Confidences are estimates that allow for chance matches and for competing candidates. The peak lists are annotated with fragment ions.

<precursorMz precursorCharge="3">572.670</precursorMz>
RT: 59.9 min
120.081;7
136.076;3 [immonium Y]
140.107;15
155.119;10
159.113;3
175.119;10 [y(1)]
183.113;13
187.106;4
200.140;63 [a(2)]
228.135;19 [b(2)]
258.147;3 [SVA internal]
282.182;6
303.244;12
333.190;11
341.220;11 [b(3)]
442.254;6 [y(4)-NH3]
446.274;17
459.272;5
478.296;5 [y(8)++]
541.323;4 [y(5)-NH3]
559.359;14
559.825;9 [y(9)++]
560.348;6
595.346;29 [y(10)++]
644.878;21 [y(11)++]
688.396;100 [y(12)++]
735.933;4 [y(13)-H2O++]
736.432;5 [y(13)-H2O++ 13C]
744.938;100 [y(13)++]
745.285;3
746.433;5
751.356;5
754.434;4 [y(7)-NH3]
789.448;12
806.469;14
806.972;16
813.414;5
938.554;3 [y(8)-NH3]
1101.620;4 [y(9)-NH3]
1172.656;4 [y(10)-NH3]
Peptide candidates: {"NLLSVAYK(prop)NVVGARR": "90%"}
Chemical formula: C76H130N24O21
Theoretical neutral mass: 1714.9842 Da
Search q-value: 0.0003
Observed mass: 1714.988 Da
Residues whose order the peaks leave open: N1-L2, K8-R14

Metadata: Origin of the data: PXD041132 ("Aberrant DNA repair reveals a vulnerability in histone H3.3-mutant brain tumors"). The sample comes from Homo sapiens. Sample conditions: strain: U2OS; material: cells (histone gel bands from total extract). Digestion: trypsin. The measurements used Q Exactive HF as the mass spectrometer and HCD for fragmentation.